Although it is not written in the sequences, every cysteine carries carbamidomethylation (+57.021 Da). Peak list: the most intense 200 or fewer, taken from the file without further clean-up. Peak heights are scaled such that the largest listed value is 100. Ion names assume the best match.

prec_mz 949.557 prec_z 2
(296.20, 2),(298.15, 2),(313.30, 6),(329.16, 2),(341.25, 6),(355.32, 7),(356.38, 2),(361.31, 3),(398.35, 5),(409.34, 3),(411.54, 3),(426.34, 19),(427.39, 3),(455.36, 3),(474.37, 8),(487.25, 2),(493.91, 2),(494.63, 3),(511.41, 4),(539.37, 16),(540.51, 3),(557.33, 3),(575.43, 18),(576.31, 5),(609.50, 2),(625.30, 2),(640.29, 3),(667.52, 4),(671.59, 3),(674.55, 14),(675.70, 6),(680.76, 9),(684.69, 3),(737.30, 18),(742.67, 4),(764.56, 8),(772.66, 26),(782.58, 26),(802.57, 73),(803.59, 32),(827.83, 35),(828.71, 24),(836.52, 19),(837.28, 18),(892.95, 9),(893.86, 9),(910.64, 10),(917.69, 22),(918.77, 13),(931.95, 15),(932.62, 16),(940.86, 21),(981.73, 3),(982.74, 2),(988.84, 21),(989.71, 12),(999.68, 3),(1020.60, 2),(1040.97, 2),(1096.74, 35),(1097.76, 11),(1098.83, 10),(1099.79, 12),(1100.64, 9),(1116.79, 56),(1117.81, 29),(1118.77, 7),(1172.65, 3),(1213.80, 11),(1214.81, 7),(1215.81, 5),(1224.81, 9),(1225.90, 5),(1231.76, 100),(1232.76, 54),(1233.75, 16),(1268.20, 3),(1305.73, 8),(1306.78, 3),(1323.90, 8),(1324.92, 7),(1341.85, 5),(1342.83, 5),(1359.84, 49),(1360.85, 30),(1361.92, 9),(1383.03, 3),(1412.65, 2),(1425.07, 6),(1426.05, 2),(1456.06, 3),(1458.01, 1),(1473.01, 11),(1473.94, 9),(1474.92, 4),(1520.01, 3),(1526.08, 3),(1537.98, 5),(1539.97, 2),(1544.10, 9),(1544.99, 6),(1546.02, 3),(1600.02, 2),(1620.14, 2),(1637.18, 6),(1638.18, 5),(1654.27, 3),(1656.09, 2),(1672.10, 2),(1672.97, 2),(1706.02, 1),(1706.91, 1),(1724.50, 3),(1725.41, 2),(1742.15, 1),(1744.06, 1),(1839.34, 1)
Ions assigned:
361.31 → y3 +VSR
474.37 → y4 +L
575.43 → y5 +T
674.55 → y6 +V
802.57 → y7 +K
917.69 → y8 +D
988.84 → y9 +A
1116.79 → y10 +Q
1231.76 → y11 +D
1359.84 → y12 +K
680.76 → y12(2+)
1473.01 → y13 +L
737.30 → y13(2+)
1544.10 → y14 +A
772.66 → y14(2+)
836.52 → y15(2+) +Q
355.32 → b3 +IIQ
426.34 → b4 +A
539.37 → b5 +L
667.52 → b6 +K
782.58 → b7 +D
910.64 → b8 +Q
981.73 → b9 +A
1096.74 → b10 +D
1224.81 → b11 +K
1323.90 → b12 +V
1537.98 → b14 +TL
1637.18 → b15 +V
557.33 → y5-H2O
1099.79 → y10-NH3
1213.80 → y11-H2O
1341.85 → y12-H2O
1526.08 → y14-H2O
827.83 → y15-H2O(2+)
409.34 → b4-NH3
764.56 → b7-H2O
1520.01 → b14-H2O
398.35 → a4
511.41 → a5
940.86 → precursor-H2O(2+)
356.38 → b3 iso1
427.39 → b4 iso1
540.51 → b5 iso1
576.31 → y5 iso1
675.70 → y6 iso1
803.59 → y7 iso1
918.77 → y8 iso1
982.74 → b9 iso1
989.71 → y9 iso1
1097.76 → b10 iso1
1100.64 → y10-NH3 iso1
1117.81 → y10 iso1
1225.90 → b11 iso1
1232.76 → y11 iso1
1324.92 → b12 iso1
1360.85 → y12 iso1
1473.94 → y13 iso1
1544.99 → y14 iso1
1638.18 → b15 iso1
Best hit: IIQALKDQADKVTLVSR
Match probability: 99%
Formula: C83H148N24O26 | Bond coverage: 14 of 16 | Taxon: Staphylococcus aureus | Neutral mass: 1897.099 Da | Order not fixed by the main ion series: S16-R17

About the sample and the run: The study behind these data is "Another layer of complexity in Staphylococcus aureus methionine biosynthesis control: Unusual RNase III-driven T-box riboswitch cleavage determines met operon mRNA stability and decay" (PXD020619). The specimen is from Staphylococcus aureus subsp. aureus str. Newman. Proteolytic enzyme: trypsin. Fragment tolerance: 0.5 m/z.